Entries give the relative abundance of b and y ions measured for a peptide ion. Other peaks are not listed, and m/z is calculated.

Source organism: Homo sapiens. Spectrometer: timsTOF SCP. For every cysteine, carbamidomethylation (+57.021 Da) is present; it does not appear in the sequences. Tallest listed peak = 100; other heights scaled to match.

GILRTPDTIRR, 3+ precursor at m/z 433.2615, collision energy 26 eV
* 222.656 89 "y3^2"
* 273.180 79 "y4^2"
* 331.220 30 "y2"
* 379.219 100 "y6^2"
* 429.743 87 "y7^2"
* 440.298 20 "b4"
* 444.304 53 "y3"
* 507.794 53 "y8^2"
* 541.346 30 "b5"
* 545.352 58 "y4"
* 562.333 68 "b10^2"
* 564.336 57 "y9^2"
* 660.379 60 "y5"
* 753.425 77 "b7"
* 854.473 30 "b8"
* 858.479 53 "y7"

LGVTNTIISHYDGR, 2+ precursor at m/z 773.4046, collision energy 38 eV
* 232.140 87 "y2"
* 270.181 54 "b3"
* 371.229 54 "b4"
* 485.272 38 "b5"
* 510.231 66 "y4"
* 586.320 32 "b6"
* 647.290 85 "y5"
* 699.404 49 "b7"
* 734.322 63 "y6"
* 812.488 60 "b8"
* 847.406 100 "y7"
* 960.490 61 "y8"
* 1061.537 41 "y9"
* 1175.580 34 "y10"
* 1314.669 56 "b12"

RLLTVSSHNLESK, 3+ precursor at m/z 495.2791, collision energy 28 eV
* 234.145 30 "y2"
* 363.187 52 "y3"
* 364.190 89 "y6^2"
* 383.277 30 "b3"
* 447.761 50 "b8^2"
* 451.222 42 "y8^2"
* 476.271 33 "y4"
* 484.324 41 "b4"
* 504.783 87 "b9^2"
* 551.280 35 "y10^2"
* 561.325 79 "b10^2"
* 583.393 90 "b5"
* 590.314 100 "y5"
* 625.846 93 "b11^2"
* 670.425 66 "b6"
* 727.373 45 "y6"
* 757.457 49 "b7"
* 814.405 29 "y7"
* 894.516 56 "b8"
* 901.437 24 "y8"
* 1000.506 56 "y9"

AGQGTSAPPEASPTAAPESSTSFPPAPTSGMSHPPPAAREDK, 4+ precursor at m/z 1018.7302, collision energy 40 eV
* 415.194 47 "b5"
* 502.226 92 "b6"
* 573.263 81 "b7"
* 670.315 63 "b8"
* 967.448 100 "b11"
* 971.976 57 "y19^2"
* 1054.480 64 "b12"
* 1089.026 47 "y21^2"
* 1139.550 44 "y22^2"
* 1394.655 30 "b16"

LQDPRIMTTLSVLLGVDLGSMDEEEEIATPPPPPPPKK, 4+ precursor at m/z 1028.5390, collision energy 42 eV
* 628.837 49 "b11^2"
* 678.371 73 "b12^2"
* 734.913 66 "b13^2"
* 760.472 19 "y7"
* 791.455 82 "b14^2"
* 813.940 100 "y15^2"
* 819.966 68 "b15^2"
* 857.524 34 "y8"
* 927.014 52 "b17^2"
* 935.975 67 "y17^2"
* 954.577 57 "y9"
* 1169.635 5 "b10"